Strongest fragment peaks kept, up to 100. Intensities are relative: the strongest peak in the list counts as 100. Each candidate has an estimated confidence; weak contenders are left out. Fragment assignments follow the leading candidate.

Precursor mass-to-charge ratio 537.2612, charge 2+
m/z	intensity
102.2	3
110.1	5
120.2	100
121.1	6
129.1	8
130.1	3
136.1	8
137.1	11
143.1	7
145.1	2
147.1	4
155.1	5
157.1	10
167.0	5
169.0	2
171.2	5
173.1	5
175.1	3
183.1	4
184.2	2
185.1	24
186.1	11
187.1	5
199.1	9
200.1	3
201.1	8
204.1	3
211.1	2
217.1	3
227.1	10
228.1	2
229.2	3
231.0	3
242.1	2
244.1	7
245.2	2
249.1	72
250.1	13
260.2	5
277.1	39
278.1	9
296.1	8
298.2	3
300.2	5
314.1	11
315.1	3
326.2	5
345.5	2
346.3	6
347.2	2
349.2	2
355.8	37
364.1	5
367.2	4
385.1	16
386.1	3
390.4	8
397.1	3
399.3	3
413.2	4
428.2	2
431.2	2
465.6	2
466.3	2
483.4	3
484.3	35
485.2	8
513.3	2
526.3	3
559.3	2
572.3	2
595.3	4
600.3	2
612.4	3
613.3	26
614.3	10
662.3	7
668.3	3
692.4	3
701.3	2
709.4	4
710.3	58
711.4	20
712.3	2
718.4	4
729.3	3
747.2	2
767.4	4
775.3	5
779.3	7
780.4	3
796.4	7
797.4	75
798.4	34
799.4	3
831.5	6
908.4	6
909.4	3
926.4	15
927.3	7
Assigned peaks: 185.1 y_1, 249.1 a_2, 277.1 b_2, 296.1 y_2-H2O, 314.1 y_2, 355.8 y_6++, 364.1 b_3, 367.2 y_3-H2O, 385.1 y_3, 386.1 y_3 isotope, 466.3 y_4-H2O, 484.3 y_4, 485.2 y_4 isotope, 572.3 b_5-H2O, 595.3 y_5-H2O, 613.3 y_5, 614.3 y_5 isotope, 692.4 y_6-H2O, 710.3 y_6, 711.4 y_6 isotope, 779.3 y_7-H2O, 797.4 y_7, 798.4 y_7 isotope, 908.4 y_8-H2O, 926.4 y_8, 927.3 y_8 isotope
Likeliest peptide: FESPEVAER[Label:13C(6)15N(4)]
Match confidence: secure, 99%
Could also be: none close
PTMs: a heavy SILAC label on R9
Precursor error: +1.3 ppm
Cleavages seen: 8 of 8
Protein's organism: Homo sapiens
Measured neutral mass: 1072.508 Da

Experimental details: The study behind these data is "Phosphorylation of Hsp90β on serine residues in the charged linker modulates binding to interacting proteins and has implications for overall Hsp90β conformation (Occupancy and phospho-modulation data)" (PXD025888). In terms of species, the sample is from Homo sapiens. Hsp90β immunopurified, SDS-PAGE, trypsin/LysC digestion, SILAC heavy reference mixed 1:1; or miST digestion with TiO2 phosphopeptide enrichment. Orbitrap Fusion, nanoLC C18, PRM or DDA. The measurements were made on Orbitrap Fusion. MS2 resolution: low (0.5 m/z tolerance).